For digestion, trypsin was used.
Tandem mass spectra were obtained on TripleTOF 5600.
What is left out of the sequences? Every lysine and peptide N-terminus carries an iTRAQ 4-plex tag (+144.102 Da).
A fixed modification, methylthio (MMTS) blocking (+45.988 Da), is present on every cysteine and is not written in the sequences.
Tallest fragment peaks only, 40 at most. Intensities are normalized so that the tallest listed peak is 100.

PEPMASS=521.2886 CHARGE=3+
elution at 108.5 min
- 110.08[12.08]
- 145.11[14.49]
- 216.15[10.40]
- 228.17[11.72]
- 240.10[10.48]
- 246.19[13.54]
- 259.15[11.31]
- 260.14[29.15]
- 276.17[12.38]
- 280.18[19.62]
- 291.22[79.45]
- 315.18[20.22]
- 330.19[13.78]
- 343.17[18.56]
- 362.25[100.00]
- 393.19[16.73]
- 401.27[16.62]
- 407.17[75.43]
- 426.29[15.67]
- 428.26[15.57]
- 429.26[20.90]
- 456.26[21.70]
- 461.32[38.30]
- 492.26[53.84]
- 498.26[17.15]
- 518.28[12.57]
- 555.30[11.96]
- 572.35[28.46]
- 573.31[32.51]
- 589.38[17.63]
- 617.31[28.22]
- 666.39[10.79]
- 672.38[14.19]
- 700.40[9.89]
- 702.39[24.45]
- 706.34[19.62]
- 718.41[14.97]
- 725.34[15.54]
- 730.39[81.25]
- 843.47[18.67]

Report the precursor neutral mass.
1560.844 Da, where the mass equals 3 times (m/z − 1.00728).

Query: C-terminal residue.
Arginine (R).

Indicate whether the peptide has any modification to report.
Modifications to report: none.

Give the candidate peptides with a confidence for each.
ANVSGVALGMIETR 0.99

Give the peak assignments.
b5 (573.31) | b3 (429.26) | y6 (706.34) | a3 (401.27) | intact tag (145.11) | b6 (672.38) | b2 (330.19) | y2 (276.17) | b5-H2O (555.30) | b1 (216.15)